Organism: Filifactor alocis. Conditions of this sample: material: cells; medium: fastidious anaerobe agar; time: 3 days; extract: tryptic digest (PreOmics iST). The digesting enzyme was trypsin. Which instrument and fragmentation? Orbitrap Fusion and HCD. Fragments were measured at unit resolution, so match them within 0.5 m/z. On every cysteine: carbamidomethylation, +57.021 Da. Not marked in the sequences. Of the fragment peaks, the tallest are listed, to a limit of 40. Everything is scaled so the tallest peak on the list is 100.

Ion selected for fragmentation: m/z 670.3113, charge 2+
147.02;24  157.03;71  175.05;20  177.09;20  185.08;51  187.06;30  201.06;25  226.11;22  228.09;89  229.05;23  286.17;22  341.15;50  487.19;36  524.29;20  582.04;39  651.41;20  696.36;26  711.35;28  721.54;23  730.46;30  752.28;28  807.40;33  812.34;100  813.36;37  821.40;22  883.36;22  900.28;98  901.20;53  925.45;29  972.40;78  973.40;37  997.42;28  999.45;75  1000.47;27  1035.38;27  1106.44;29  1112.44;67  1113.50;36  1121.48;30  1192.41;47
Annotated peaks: {"812.34": "y6+", "972.40": "y7+", "157.03": "y1-H2O+", "1192.41": "y9+", "813.36": "y6+ M+1", "973.40": "y7+ M+1", "487.19": "y7++", "187.06": "b2-H2O+", "711.35": "y5+", "175.05": "y1+", "177.09": "a2+"}
Ranked matches: {"FGYCTEFFLR": "99%"}
Mods: only the fixed ones
Formula: C64H86N14O16S
Calculated mass: 1338.6067 Da
Precursor error: +1.0 ppm
Backbone bonds with an ion: 5 of 9
Protein match: DAK2 domain fusion protein YloV (HMPREF0389_00868, D6GQ93)
Protein positions: 234-243
Species: Filifactor alocis
Stretches of unproven order: G2-Y3, E6-L9